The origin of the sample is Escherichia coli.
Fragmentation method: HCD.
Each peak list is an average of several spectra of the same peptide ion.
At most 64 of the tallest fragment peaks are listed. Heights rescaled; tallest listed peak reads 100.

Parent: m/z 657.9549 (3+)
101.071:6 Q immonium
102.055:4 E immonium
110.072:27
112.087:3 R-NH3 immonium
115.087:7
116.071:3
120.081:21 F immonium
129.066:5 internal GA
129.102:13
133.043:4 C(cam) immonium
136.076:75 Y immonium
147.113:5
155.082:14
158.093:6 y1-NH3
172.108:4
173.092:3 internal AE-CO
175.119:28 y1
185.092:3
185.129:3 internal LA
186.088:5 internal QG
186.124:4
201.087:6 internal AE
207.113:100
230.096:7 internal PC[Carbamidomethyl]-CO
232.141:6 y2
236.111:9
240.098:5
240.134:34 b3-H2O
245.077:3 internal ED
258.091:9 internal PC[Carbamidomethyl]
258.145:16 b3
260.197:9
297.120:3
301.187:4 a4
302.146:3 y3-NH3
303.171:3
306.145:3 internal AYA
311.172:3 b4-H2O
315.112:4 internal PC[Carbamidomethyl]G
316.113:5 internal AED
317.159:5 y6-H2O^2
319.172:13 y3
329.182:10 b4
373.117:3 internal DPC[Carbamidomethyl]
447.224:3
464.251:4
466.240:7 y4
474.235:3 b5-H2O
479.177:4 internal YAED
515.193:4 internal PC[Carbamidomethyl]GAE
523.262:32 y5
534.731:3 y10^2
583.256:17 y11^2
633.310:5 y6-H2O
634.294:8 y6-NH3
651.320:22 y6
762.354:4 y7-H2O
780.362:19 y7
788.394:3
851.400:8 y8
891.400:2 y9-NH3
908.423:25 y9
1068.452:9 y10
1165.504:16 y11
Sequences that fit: {"GSLAYAEDPC[Carbamidomethyl]GAEQGFSGR": 0.99}
Modifications: carbamidomethylation on C10 | Molecular formula: C82H122N24O31S | Calculated mass: 1970.8429 Da | Matched intensity: 69% | Protein match: Glucarate dehydratase (gudD, P0AES2) | Residues: 254-272 | Taxon: Escherichia coli | Order not fixed by the main ion series: G1-L3, Y5-D8